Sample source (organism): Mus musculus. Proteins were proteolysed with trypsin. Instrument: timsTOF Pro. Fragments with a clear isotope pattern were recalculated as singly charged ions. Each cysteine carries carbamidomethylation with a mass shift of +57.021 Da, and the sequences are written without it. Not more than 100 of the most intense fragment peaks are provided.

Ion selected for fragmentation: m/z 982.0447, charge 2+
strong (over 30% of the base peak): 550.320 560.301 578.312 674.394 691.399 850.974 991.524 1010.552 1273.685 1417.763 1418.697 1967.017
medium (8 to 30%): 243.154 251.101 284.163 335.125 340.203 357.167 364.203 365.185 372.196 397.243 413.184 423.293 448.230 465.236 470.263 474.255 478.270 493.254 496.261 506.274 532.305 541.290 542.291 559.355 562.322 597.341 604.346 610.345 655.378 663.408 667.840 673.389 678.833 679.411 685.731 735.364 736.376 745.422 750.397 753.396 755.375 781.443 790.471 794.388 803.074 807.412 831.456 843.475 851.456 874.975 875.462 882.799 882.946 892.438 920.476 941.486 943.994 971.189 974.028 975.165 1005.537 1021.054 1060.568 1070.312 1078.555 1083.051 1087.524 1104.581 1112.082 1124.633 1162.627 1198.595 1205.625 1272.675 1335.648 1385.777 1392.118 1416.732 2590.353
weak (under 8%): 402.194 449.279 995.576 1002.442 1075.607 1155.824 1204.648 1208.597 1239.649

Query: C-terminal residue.
Phenylalanine, F.

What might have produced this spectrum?
TLSYLLPAIVHINHQPF
Reliability: confident

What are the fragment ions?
{"b3-H2O": 284.163, "b4": 465.236, "y8++": 496.261, "a5": 550.320, "b5-H2O": 560.301, "b5": 578.312, "a6": 663.408, "b6-H2O": 673.389, "b6": 691.399, "y6": 755.375, "y14++": 831.456, "b15++": 850.974, "y15++": 874.975, "y7": 892.438, "y8": 991.524, "y9": 1104.581, "y11": 1272.675, "y12": 1385.777}

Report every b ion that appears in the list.
b4, b5, b6 and b15.

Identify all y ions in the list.
y6, y7, y8, y9, y11, y12, y14 and y15.